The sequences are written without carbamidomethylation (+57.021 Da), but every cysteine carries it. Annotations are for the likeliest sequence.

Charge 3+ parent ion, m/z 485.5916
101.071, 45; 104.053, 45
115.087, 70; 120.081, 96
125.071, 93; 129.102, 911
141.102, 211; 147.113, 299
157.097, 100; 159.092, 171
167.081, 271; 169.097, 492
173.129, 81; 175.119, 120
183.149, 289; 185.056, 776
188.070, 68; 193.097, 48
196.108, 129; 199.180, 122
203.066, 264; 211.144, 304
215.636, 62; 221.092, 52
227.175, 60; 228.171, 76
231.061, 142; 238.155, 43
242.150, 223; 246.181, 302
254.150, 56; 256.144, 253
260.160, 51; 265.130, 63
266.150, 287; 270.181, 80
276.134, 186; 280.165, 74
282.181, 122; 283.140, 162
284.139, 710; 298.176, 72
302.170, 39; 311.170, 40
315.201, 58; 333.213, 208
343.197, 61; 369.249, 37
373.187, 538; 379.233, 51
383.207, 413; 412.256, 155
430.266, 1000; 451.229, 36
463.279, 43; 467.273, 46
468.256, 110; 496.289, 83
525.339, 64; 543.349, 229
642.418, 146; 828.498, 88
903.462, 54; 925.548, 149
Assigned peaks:
y1+	147.113
y2+	246.181
y3+	333.213
y4+	430.266
y4++	215.636
y5+	543.349
y6+	642.418
y7+	828.498
y8+	925.548
y8++	463.279
b2+	231.061
y1-H2O+	129.102
y2-H2O+	228.171
y3-H2O+	315.201
y4-H2O+	412.256
y5-H2O+	525.339
a2+	203.066
internal LPS-H2O	280.165
internal LPS	298.176
internal PWV	383.207
internal PWVL	496.289
imm(W)	159.092
Match: DDNGKPWVLPSVK (0.99)
Calculated mass: 1453.7565 Da | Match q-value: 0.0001 | Observed mass: 1453.753 Da

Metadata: Organism(s): Saccharomyces cerevisiae. Sample details: medium: YPD. Proteolysis: trypsin. Data were collected on Q Exactive HF.